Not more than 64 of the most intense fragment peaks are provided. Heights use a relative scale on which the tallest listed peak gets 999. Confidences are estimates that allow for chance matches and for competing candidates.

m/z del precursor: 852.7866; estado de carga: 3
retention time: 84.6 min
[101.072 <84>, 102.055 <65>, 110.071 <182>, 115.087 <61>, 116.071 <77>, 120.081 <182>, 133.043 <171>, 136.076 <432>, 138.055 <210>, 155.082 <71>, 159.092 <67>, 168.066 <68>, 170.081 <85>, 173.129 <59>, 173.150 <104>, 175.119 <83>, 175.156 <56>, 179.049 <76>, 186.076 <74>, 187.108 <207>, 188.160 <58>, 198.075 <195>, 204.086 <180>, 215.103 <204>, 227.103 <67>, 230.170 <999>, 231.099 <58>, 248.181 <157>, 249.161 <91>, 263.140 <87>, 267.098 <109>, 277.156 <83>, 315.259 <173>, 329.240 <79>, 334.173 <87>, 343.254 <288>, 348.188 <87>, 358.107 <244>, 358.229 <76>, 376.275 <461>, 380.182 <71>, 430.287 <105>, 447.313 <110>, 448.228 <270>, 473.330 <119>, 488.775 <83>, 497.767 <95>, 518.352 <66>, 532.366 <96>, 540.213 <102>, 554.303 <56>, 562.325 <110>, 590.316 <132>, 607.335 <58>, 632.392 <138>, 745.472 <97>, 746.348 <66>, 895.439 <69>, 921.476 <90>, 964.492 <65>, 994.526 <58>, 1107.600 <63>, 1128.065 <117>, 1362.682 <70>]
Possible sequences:
  (tmt)-GEHNIDVLEGNEQFINAAK(tmt) [99%]
Modified residues: a TMT 6/10/11-plex tag on the N-terminus and a TMT 6/10/11-plex tag on K19
Elemental formula: C106[13C]8H180N28[15N]2O36
Error: -0.2 ppm
Share of listed intensity explained: 38%
Bonds covered: 10 of 18
Protein match: Trypsin (P00761)
Position in protein: 59-77
Observed mass: 2555.338 Da
Specificity: one end was not made by the enzyme
Order not fixed by the main ion series: G1-H3, I5-D6, E9-F14
Interpreted peaks: 376.28 (y1); 447.31 (y2); 518.35 (y3); 632.39 (y4); 745.47 (y5); 277.16 (b3^2+); 334.17 (b4^2+); 895.44 (b6); 448.23 (b6^2+); 994.53 (b7); 497.77 (b7^2+); 1107.60 (b8); 554.30 (b8^2+); 430.29 (y2-NH3); 101.07 (immonium Q); 102.06 (immonium E); 110.07 (immonium H); 120.08 (immonium F); 230.17 (intact tag)

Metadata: The sample is from Equus caballus. Saliva collected by Salivette; acetone precipitation, DTT reduction, iodoacetamide alkylation, trypsin digestion, TMT 6-plex labelling with pooled internal standard; nano-LC (UltiMate 3000 RSLCnano) with Q Exactive Plus MS/MS. Conditions of this sample: material: saliva; mixed conditions: acute abdominal disease and healthy horses with pooled internal standard. Proteins were cut into peptides with trypsin. What were the spectra measured on? Q Exactive Plus.